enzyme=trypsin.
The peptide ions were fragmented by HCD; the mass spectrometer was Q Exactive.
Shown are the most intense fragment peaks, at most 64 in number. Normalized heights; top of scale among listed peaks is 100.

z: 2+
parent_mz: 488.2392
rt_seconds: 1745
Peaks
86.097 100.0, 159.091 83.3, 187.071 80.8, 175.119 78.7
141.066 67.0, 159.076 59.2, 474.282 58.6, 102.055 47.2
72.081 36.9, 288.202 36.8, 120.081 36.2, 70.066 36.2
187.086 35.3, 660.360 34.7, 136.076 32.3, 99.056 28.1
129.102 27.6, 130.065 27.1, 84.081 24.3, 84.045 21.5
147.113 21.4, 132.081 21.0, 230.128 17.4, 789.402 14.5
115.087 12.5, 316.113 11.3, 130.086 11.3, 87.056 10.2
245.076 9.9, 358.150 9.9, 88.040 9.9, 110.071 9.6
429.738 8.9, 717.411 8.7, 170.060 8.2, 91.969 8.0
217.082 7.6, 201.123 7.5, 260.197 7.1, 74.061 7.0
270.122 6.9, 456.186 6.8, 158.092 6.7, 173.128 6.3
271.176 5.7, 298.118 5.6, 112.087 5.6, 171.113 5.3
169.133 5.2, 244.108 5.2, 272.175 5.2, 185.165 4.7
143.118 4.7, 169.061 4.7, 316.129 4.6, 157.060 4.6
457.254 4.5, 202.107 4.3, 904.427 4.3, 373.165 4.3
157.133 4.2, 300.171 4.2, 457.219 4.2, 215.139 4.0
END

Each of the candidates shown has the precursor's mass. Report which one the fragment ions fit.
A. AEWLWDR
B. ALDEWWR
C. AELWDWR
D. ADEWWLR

Pick D, ADEWWLR. Ion types: b and y; matched: 2 for A, 2 for B, 2 for C and 8 for D.

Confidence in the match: 99%
Peak labels: 84.045 (imm. E-H2O); 86.097 (imm. L/I); 88.040 (imm. D); 102.055 (imm. E); 112.087 (imm. R-NH3); 158.092 (y_1-NH3); 159.076 (a_2); 159.091 (imm. W); 169.061 (b_2-H2O); 175.119 (y_1); 187.071 (b_2); 217.082 (int DE-CO); 245.076 (int DE); 271.176 (y_2-NH3); 272.175 (int WL-CO); 288.202 (y_2); 298.118 (int EW-H2O); 300.171 (int WL); 316.113 (b_3); 316.129 (int EW); 373.165 (int WW); 457.254 (y_3-NH3); 474.282 (y_3); 660.360 (y_4); 789.402 (y_5); 904.427 (y_6)